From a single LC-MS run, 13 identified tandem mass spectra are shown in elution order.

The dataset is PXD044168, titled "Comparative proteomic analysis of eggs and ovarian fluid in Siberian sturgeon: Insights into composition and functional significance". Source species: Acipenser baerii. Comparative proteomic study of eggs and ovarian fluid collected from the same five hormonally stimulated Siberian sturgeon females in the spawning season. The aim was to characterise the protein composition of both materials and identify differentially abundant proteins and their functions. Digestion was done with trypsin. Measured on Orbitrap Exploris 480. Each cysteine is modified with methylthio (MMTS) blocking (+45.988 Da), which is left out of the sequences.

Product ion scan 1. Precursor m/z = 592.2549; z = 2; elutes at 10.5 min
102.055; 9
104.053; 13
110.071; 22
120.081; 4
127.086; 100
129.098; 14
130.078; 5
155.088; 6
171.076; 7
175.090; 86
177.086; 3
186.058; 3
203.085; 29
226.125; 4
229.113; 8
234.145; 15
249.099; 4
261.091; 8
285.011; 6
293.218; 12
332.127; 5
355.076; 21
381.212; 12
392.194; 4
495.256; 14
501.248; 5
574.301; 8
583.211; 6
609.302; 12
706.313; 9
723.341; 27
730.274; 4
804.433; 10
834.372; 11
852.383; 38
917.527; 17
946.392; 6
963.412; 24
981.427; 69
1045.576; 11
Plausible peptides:
1) AMEENNNFSK	99%
Fragment annotation:
* 102.055 = imm(E)
* 104.053 = imm(M)
* 120.081 = imm(F)
* 175.090 = a2+
* 203.085 = b2+
* 234.145 = y2+
* 261.091 = internal-ME
* 332.127 = b3+
* 381.212 = y3+
* 495.256 = y4+
* 609.302 = y5+
* 706.313 = y6-NH3+
* 723.341 = y6+
* 834.372 = y7-H2O+
* 852.383 = y7+
* 963.412 = y8-H2O+
* 981.427 = y8+

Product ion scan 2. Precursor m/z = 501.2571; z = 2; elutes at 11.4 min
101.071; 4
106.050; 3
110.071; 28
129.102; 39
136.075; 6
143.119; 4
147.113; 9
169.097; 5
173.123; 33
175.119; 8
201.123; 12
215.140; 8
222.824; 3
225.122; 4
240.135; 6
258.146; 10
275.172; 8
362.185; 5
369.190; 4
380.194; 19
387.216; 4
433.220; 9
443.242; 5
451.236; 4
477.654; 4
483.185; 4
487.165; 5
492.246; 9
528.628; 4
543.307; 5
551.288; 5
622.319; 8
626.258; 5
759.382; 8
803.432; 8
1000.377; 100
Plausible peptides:
1) EIHAFEQK	99%
Fragment annotation:
* 101.071 = imm(Q)
* 110.071 = imm(H)
* 129.102 = y1-H2O+
* 147.113 = y1+
* 215.140 = a2+
* 225.122 = b2-H2O+
* 258.146 = y2-NH3+
* 275.172 = y2+
* 362.185 = b3-H2O+
* 380.194 = b3+
* 433.220 = b4-H2O+
* 451.236 = b4+
* 492.246 = p-H2O++
* 551.288 = y4+
* 622.319 = y5+
* 759.382 = y6+

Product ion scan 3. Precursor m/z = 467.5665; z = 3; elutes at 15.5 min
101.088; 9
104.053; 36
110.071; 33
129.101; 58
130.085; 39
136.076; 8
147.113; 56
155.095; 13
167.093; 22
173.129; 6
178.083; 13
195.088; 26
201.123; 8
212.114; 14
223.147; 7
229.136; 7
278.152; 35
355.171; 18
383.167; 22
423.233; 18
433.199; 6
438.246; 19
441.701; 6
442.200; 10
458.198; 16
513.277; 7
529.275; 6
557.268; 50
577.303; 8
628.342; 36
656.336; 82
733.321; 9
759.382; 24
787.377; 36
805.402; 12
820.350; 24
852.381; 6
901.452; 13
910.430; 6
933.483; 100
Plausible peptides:
1) GHGSKEDIDLAMK	90%
Fragment annotation:
* 104.053 = imm(M)
* 110.071 = imm(H)
* 129.101 = y1-H2O+
* 130.085 = y1-NH3+
* 147.113 = y1+
* 167.093 = a2+
* 195.088 = b2+
* 278.152 = y2+
* 577.303 = y5+
* 805.402 = y7+

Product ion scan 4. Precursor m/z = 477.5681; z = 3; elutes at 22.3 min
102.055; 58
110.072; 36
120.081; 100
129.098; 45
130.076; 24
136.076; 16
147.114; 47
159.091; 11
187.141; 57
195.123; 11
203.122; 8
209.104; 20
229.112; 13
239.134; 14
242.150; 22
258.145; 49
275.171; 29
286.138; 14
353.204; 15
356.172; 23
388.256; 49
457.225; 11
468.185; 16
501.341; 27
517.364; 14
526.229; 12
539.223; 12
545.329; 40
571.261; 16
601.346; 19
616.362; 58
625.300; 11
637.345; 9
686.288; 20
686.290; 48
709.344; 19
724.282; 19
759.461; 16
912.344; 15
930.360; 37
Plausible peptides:
1) FAHTNDEDLLQK	99%
Fragment annotation:
* 102.055 = imm(E)
* 110.072 = imm(H)
* 120.081 = imm(F)
* 147.114 = y1+
* 209.104 = internal-AH
* 229.112 = b4++
* 242.150 = internal-LQ
* 258.145 = y2-NH3+
* 275.171 = y2+
* 286.138 = b5++
* 356.172 = b3+
* 388.256 = y3+
* 457.225 = b4+
* 468.185 = internal-HTND
* 501.341 = y4+
* 571.261 = b5+
* 616.362 = y5+
* 686.290 = b6+
* 912.344 = b8-H2O+
* 930.360 = b8+

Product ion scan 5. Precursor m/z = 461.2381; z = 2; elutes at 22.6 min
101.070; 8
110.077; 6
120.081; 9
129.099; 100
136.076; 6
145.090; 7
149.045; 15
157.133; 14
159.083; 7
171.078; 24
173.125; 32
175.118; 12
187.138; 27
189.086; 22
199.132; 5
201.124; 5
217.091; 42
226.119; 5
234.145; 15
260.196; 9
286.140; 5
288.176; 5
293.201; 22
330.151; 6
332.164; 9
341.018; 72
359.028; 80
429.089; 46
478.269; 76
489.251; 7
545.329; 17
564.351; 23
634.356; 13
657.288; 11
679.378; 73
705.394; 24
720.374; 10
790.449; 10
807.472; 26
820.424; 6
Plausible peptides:
1) TDAGVPFSK	99%
Fragment annotation:
* 120.081 = imm(F)
* 189.086 = a2+
* 234.145 = y2+
* 478.269 = y4+
* 634.356 = y6+
* 705.394 = y7+
* 820.424 = y8+

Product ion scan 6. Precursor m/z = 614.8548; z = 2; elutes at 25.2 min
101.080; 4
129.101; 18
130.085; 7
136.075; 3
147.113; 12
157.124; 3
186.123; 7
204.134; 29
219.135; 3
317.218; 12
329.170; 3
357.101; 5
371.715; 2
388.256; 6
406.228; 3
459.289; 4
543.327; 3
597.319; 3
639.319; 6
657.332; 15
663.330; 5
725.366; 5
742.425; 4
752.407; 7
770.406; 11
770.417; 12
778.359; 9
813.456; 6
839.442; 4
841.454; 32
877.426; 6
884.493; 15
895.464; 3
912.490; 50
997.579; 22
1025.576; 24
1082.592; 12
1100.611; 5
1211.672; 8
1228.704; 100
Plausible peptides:
1) RAEVNSLAALGK	99%
Fragment annotation:
* 129.101 = y1-H2O+
* 130.085 = y1-NH3+
* 147.113 = y1+
* 186.123 = y2-H2O+
* 204.134 = y2+
* 317.218 = y3+
* 329.170 = b6++
* 388.256 = y4+
* 459.289 = y5+
* 639.319 = b6-H2O+
* 657.332 = b6+
* 742.425 = a7+
* 752.407 = b7-H2O+
* 770.417 = b7+
* 813.456 = a8+
* 841.454 = b8+
* 884.493 = a9+
* 895.464 = b9-NH3+
* 912.490 = b9+
* 997.579 = a10+
* 1025.576 = b10+
* 1082.592 = b11+
* 1228.704 = p+

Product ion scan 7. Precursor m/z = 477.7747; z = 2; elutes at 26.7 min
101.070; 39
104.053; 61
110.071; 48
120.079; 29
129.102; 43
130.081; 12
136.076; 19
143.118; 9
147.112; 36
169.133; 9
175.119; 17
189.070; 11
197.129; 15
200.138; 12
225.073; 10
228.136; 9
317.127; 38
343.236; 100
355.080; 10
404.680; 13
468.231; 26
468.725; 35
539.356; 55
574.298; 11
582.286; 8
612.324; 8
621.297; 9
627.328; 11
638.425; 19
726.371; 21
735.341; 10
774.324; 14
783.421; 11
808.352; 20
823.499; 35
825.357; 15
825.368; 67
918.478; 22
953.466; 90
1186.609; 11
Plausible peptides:
1) MGQVPVPVK	99%
Fragment annotation:
* 101.070 = imm(Q)
* 104.053 = imm(M)
* 129.102 = y1-H2O+
* 147.112 = y1+
* 189.070 = b2+
* 317.127 = b3+
* 343.236 = y3+
* 539.356 = y5+
* 612.324 = b6+
* 638.425 = y6+
* 823.499 = y8+

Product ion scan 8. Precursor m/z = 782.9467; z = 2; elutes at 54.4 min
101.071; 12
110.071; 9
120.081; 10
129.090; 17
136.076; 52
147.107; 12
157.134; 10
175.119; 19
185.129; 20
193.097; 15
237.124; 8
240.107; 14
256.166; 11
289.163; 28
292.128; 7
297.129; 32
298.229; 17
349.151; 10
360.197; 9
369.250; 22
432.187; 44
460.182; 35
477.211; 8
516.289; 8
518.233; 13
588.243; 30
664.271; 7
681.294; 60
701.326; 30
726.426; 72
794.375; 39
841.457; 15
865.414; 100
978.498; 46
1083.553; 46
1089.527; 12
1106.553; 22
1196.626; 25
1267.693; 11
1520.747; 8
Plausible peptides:
1) LAIAINQDPLGVQGR	99%
Fragment annotation:
* 101.071 = imm(Q)
* 157.134 = a2+
* 175.119 = y1+
* 185.129 = b2+
* 256.166 = internal-AIA
* 360.197 = y3+
* 369.250 = b4+
* 516.289 = y5+
* 726.426 = y7+
* 841.457 = y8+
* 1083.553 = y10+
* 1196.626 = y11+
* 1267.693 = y12+

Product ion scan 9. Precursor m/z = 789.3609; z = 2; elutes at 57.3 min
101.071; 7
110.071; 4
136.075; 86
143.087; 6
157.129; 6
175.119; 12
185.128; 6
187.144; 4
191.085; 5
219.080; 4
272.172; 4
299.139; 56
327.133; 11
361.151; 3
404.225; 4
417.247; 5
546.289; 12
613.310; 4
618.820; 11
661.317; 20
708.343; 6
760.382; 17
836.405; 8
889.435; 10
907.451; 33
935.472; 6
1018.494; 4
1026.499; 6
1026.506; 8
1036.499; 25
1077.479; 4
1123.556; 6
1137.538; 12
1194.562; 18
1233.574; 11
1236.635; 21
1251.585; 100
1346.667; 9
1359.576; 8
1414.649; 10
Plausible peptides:
1) YYGGTEFVDELER	99%
Fragment annotation:
* 136.075 = imm(Y)
* 175.119 = y1+
* 299.139 = a2+
* 327.133 = b2+
* 417.247 = y3+
* 546.289 = y4+
* 661.317 = y5+
* 760.382 = y6+
* 889.435 = y7-H2O+
* 907.451 = y7+
* 1036.499 = y8+
* 1137.538 = y9+
* 1194.562 = y10+
* 1233.574 = y11-H2O+
* 1251.585 = y11+
* 1414.649 = y12+

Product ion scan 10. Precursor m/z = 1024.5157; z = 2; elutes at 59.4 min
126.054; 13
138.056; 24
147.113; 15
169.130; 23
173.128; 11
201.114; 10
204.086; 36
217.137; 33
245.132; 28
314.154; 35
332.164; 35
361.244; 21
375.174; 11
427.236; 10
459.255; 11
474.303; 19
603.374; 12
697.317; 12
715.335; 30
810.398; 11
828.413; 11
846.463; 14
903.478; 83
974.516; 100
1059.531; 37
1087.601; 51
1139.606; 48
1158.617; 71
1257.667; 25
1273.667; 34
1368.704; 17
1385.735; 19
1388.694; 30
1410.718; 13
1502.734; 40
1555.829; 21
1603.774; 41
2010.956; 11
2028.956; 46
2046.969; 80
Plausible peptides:
1) LMSLTNDDALAGNEELTIK	99%
Fragment annotation:
* 147.113 = y1+
* 217.137 = a2+
* 245.132 = b2+
* 314.154 = b3-H2O+
* 332.164 = b3+
* 361.244 = y3+
* 427.236 = b4-H2O+
* 603.374 = y5+
* 846.463 = y7+
* 903.478 = y8+
* 974.516 = y9+
* 1087.601 = y10+
* 1273.667 = y12+
* 1388.694 = y13+
* 1502.734 = y14+
* 1603.774 = y15+

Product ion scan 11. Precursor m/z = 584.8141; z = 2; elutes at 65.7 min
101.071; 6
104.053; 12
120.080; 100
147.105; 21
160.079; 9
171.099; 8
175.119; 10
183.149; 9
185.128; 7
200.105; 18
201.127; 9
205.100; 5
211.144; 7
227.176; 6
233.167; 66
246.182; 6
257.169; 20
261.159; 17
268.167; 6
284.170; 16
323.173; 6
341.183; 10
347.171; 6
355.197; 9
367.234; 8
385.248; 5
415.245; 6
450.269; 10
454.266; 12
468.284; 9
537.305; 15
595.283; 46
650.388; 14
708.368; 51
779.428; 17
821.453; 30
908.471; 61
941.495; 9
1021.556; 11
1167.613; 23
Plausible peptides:
1) FLEELSGFVK	99%
Fragment annotation:
* 120.080 = imm(F)
* 233.167 = a2+
* 246.182 = y2+
* 261.159 = b2+
* 450.269 = y4+
* 537.305 = y5+
* 650.388 = y6+
* 779.428 = y7+
* 908.471 = y8+
* 1021.556 = y9+

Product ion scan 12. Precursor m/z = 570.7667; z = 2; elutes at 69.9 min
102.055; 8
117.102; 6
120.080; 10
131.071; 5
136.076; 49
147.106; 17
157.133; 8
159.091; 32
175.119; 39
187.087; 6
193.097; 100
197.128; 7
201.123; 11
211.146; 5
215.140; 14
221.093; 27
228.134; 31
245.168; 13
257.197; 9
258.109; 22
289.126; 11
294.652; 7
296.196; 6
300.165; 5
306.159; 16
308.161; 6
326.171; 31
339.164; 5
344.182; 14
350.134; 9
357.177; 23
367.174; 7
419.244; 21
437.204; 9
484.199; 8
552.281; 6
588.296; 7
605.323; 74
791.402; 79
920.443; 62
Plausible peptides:
1) GYEWWLMR	99%
Fragment annotation:
* 102.055 = imm(E)
* 136.076 = imm(Y)
* 159.091 = imm(W)
* 175.119 = y1+
* 193.097 = a2+
* 221.093 = b2+
* 294.652 = y4-NH3++
* 306.159 = y2+
* 350.134 = b3+
* 419.244 = y3+
* 588.296 = y4-NH3+
* 605.323 = y4+
* 791.402 = y5+
* 920.443 = y6+

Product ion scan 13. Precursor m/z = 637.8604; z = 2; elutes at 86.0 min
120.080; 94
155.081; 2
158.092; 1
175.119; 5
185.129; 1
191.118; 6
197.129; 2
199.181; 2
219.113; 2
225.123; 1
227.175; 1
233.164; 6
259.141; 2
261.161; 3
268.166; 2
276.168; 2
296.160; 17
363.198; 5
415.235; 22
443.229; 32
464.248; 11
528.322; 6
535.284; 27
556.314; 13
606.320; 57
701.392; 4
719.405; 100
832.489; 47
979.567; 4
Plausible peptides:
1) [Gln->pyro-Glu]-QIAFILAATSTR	99%
Fragment annotation:
* 120.080 = imm(F)
* 158.092 = y1-NH3+
* 175.119 = y1+
* 185.129 = internal-IA
* 191.118 = internal-AF-CO
* 197.129 = a2+
* 199.181 = internal-IL-CO
* 219.113 = internal-AF
* 225.123 = b2+
* 227.175 = internal-IL
* 233.164 = internal-FI-CO
* 259.141 = y2-NH3+
* 261.161 = internal-FI
* 268.166 = a3+
* 276.168 = y2+
* 296.160 = b3+
* 363.198 = y3+
* 415.235 = a4+
* 443.229 = b4+
* 464.248 = y4+
* 528.322 = a5+
* 535.284 = y5+
* 556.314 = b5+
* 606.320 = y6+
* 701.392 = y7-H2O+
* 719.405 = y7+
* 832.489 = y8+